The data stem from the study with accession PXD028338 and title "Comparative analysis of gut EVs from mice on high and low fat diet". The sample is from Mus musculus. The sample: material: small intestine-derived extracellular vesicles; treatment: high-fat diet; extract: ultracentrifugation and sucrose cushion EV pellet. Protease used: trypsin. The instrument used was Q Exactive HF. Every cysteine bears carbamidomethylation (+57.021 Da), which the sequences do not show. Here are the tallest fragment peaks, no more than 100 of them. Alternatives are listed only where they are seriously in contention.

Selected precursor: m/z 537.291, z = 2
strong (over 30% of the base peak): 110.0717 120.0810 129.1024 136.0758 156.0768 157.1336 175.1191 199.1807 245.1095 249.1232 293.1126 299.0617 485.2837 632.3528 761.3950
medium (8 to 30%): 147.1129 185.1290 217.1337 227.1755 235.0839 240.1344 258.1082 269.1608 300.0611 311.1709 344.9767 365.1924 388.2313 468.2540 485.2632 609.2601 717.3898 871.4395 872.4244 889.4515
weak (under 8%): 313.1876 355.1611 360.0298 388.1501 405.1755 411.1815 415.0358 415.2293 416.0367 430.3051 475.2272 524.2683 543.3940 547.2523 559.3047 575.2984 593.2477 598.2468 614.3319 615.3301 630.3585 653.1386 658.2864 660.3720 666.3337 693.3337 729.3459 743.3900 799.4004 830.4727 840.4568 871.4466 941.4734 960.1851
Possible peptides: {"ALQEFPAAAR": "secure"}
Modifications: none
Elemental formula: C48H76N14O14
Monoisotopic mass: 1072.5665 Da
Precursor neutral mass: 1072.567 Da
Order not shown by the fragments: A1-L2
Peak labels: 485.2837 y5, 120.0810 imm. F, 632.3528 y6, 157.1336 a2, 175.1191 y1, 761.3950 y7, 240.1344 PAA internal, 185.1290 b2, 889.4515 y8, 871.4395 y8-H2O, 468.2540 y5-NH3, 388.2313 y4, 872.4244 y8-NH3, 311.1709 PAAA internal, 313.1876 b3, 615.3301 y6-NH3, 405.1755 QEF internal, 743.3900 y7-H2O